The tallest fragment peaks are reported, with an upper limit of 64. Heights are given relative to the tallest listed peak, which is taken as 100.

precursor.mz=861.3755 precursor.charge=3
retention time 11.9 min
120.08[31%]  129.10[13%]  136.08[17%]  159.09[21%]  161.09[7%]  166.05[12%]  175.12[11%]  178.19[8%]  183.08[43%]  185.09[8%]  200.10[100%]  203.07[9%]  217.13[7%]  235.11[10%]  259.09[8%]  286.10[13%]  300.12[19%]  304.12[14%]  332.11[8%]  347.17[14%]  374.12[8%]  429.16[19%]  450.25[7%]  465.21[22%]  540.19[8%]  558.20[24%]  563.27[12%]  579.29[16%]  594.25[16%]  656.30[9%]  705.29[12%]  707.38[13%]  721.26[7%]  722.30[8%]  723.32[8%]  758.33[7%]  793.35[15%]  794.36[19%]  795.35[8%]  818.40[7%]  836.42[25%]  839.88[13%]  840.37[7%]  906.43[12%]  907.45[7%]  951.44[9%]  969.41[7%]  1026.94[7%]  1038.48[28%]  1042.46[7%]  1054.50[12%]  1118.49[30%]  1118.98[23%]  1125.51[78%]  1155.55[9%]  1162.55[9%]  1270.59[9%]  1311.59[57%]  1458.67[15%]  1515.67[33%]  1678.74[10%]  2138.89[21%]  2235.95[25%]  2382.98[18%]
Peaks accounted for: y1 at 175.12, y3 at 450.25, y4 at 579.29, y5 at 707.38, y6 at 836.42, y7 at 951.44, y8 at 1038.48, y9 at 1125.51, y9^2 at 563.27, y10 at 1311.59, y10^2 at 656.30, y11 at 1458.67, y12 at 1515.67, y13 at 1678.74, y13^2 at 839.88, y17 at 2138.89, y18 at 2235.95, y18^2 at 1118.49, y19 at 2382.98, b2 at 200.10, b3 at 347.17, b2-NH3 at 183.08, internal-PS at 185.09, internal-SD at 203.07, internal-EE at 259.09, internal-PSD at 300.12, internal-SDE at 332.11, internal-PSDE at 429.16, internal-PSDEE at 558.20, internal-PSDEEY at 721.26, imm(F) at 120.08, imm(Y) at 136.08, imm(W) at 159.09
Call: AQFPSDEEYGFWSSDEKEQFR
Posterior probability: 0.99
Chemical formula: C116H156N28O40; Calculated monoisotopic mass: 2581.1034 Da; Precursor error: +0.5 ppm; Intensity explained: 70%; Backbone bonds with an ion: 15 of 20; Observed mass: 2581.105 Da

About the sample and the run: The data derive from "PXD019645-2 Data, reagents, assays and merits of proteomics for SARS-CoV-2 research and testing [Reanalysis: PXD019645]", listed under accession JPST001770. The digestion used trypsin. Tandem mass spectra were obtained on Orbitrap Fusion Lumos.